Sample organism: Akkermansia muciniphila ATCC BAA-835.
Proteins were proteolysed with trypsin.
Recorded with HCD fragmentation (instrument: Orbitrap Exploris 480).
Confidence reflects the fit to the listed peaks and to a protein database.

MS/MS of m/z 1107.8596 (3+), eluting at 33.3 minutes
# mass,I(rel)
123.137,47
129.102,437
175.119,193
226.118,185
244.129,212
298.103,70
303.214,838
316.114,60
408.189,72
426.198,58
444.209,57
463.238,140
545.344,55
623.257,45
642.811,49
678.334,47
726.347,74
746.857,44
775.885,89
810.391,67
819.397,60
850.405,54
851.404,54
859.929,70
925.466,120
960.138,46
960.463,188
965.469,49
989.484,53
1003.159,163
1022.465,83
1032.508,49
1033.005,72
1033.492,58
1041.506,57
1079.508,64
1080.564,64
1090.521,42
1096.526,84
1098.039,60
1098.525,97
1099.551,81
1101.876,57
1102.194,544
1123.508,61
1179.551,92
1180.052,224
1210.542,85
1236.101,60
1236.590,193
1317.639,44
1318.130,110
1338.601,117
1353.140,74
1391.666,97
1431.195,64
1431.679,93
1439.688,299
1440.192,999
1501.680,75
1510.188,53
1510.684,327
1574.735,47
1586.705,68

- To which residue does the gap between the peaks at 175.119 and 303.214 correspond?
  Taking the difference yields 128.095, in agreement with lysine (K), residue mass 128.095.

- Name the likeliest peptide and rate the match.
  * EADKPFYLYMSHYAIHAPFDMRGYDKR [99%]

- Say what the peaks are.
  - y_23²⁺+i, 1440.192
- y_2, 303.214
- p-NH3³⁺, 1102.194
- y_23²⁺, 1439.688
- y_19²⁺+i, 1180.052
- int(DK), 244.129
- y_1, 175.119
- y_7²⁺, 463.238
- y_7, 925.466
- y_21²⁺+i, 1318.130
- y_19²⁺, 1179.551
- y_8-H2O, 1022.465
- b_25-NH3²⁺, 1501.680
- int(PFY), 408.189
- y_17²⁺+i, 1033.005
- b_3-H2O, 298.103
- y_23-NH3²⁺, 1431.195
- b_3, 316.114
- y_20²⁺, 1236.101
- y_18²⁺, 1098.039
- b_7²⁺, 426.198
- b_4, 444.209
- p-H2O³⁺, 1101.876
- b_7, 851.404
- b_25²⁺, 1510.188
- y_10²⁺, 642.811
- y_17²⁺, 1032.508
- y_11²⁺, 678.334
- y_21²⁺, 1317.639
- y_12²⁺, 746.857
Probable second peptide in the scan: IAEAEHEKGNPFQVSVFTGASTGDSCDGILSR [z=3] - y_5 545.344, y_8 850.405, b_9 965.469, b_10 1079.508, y_11 1123.508, y_12 1210.542, y_14 1338.601, y_16 1586.705